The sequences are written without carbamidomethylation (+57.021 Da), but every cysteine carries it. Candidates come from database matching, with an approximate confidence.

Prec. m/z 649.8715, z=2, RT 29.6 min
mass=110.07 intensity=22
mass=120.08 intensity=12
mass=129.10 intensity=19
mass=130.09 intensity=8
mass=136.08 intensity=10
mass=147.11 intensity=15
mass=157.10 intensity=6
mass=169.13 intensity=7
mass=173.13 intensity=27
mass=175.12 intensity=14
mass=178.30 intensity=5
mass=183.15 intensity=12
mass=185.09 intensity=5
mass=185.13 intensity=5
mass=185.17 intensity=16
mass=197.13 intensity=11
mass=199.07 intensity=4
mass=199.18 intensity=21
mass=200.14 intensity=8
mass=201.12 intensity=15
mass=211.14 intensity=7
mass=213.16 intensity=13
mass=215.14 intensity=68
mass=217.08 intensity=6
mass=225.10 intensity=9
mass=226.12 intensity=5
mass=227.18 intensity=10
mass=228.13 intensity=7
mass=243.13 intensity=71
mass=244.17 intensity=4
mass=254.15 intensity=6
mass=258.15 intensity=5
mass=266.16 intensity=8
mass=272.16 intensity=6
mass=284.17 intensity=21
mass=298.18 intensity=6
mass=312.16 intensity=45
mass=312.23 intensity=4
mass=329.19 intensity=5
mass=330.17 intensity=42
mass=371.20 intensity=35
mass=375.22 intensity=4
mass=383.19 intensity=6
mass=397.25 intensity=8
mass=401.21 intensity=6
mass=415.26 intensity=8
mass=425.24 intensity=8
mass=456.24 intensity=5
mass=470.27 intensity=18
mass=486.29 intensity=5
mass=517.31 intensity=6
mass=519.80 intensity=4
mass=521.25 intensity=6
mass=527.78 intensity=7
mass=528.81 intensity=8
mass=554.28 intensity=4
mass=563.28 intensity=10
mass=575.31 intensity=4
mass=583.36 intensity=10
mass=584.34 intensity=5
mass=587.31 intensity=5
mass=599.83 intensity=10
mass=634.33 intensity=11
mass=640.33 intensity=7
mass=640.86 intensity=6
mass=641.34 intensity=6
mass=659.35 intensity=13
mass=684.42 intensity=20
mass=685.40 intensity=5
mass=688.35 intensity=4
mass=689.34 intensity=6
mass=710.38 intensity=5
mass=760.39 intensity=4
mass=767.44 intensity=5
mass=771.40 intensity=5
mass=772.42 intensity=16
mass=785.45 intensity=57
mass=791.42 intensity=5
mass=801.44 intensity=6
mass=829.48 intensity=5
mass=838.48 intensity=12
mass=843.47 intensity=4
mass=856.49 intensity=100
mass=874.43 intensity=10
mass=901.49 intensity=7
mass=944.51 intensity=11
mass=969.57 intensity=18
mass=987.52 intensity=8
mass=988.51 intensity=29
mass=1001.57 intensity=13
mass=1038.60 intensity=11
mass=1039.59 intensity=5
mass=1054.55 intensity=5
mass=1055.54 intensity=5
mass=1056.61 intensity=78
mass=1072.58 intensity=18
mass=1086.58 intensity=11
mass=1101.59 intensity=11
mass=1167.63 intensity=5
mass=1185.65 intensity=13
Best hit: LESIATTLVSHK
Estimated confidence: 0.99
Modified residues: none | Calculated monoisotopic mass: 1297.7242 Da | Explained intensity: 62% | Bonds covered: 10 of 11 | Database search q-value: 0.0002 | Protein: Rabankyrin-5 (ANKFY1, Q9P2R3) | Residues: 268-279 | Measured neutral mass: 1297.728 Da
Fragment assignments:
  856.49 y8
  1056.61 y10
  243.13 b2
  215.14 a2
  785.45 y7
  312.16 b3-H2O
  330.17 b3
  371.20 y3
  173.13 SI-CO internal
  110.07 imm(H)
  284.17 y2
  129.10 y1-H2O
  969.57 y9
  470.27 y4
  185.17 LV-CO internal
  147.11 y1
  201.12 SI internal
  1185.65 y11
  213.16 LV internal
  838.48 y8-H2O
  1038.60 y10-H2O
  583.36 y5
  225.10 SH internal
  528.81 y10++
  425.24 b4-H2O
  130.09 y1-NH3
  415.26 TTLV internal
  266.16 y2-H2O
  272.16 SIA internal
  217.08 ES internal
  254.15 SIA-H2O internal
  767.44 y7-H2O
  829.48 b8
  1167.63 y11-H2O
  185.13 IA internal
  1039.59 y10-NH3
  519.80 y10-H2O++
  199.07 ES-H2O internal

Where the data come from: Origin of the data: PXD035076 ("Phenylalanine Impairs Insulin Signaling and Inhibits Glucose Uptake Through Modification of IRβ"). Derived from Homo sapiens. Sample conditions: strain: HepG2; material: cells; genotype: ectopic expression of FLAG-tagged insulin receptor; extract: anti-FLAG immunoprecipitation of insulin receptor, on-bead trypsin digest. The enzyme used for digestion was trypsin. Peptides were fragmented with HCD and the spectra were recorded on Orbitrap Fusion Lumos.